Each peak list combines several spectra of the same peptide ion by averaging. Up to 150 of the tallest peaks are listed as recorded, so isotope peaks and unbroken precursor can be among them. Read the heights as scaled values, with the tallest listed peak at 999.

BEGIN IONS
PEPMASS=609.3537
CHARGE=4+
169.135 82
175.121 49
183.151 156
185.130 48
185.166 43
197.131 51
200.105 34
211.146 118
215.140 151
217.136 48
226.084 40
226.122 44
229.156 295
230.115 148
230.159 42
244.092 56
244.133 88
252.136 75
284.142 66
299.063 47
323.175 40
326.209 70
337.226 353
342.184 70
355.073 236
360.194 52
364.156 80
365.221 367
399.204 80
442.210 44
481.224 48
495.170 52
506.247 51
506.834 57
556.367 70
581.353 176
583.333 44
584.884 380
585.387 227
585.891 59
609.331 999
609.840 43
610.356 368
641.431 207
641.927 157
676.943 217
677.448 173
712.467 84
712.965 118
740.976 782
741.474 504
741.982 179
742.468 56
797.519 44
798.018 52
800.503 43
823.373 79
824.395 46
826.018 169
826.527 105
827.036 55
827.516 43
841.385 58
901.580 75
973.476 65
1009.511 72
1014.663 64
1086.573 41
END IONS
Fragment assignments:
175.121  y1
200.105  int(GAA)
226.084  b2-H2O
244.092  b2
442.210  int(PWTG)
506.834  y9²⁺
556.367  y10²⁺
584.884  y11²⁺
585.387  y11²⁺ 13C
585.891  y11²⁺ 13C2
641.431  y12²⁺
641.927  y12²⁺ 13C
676.943  y13²⁺
677.448  y13²⁺ 13C
712.467  y14²⁺
712.965  y14²⁺ 13C
740.976  y15²⁺
741.474  y15²⁺ 13C
741.982  y15²⁺ 13C2
797.519  y16²⁺
798.018  y16²⁺ 13C
800.503  y7
823.373  b8-H2O
826.018  y17²⁺
826.527  y17²⁺ 13C
827.036  y17²⁺ 13C2
841.385  b8
Putative IDs:
#1 ENPWTGVGIGAAIGVVLGVLLSRR - 0.99
PTMs: none
Bonds covered: 12 of 23
From protein: Uncharacterized protein YqjD (yqjD, P64581)
Location: 78-101
Species: Escherichia coli
Residues whose order the peaks leave open: E1-N2, P3-V7, V16-L17, G18-R23

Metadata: The sample analysed here came from Escherichia coli. Fragmentation = HCD.